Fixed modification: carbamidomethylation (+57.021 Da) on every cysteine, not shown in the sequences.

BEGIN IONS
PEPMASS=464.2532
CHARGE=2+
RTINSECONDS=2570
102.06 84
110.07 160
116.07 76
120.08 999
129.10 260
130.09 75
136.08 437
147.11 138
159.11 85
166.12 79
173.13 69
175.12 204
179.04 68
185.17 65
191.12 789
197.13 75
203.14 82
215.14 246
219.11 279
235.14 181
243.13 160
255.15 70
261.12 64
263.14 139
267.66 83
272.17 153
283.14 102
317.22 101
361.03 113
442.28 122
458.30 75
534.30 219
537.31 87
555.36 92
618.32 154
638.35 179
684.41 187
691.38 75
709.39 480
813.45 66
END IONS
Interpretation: AFATGYGLK
Chance of being right: 99%
Lower-ranked matches: none
Mods: none
Precursor mass error: +6.1 ppm
Share of listed intensity explained: 54%
Bond coverage: 5 of 8
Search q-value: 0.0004
Measured neutral mass: 926.492 Da
Peak assignments: 120.08 (immonium F); 191.12 (a(2)+); 709.39 (y(7)+); 136.08 (immonium Y); 219.11 (b(2)+); 129.10 (y(1)-H2O+); 638.35 (y(6)+); 147.11 (y(1)+); 317.22 (y(3)+); 537.31 (y(5)+); 691.38 (y(7)-H2O+); 130.09 (y(1)-NH3+)

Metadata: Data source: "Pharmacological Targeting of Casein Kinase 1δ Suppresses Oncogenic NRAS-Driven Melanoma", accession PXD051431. The sample comes from Homo sapiens. Proteins were cut into peptides with trypsin. Run on Q Exactive, fragmented with HCD.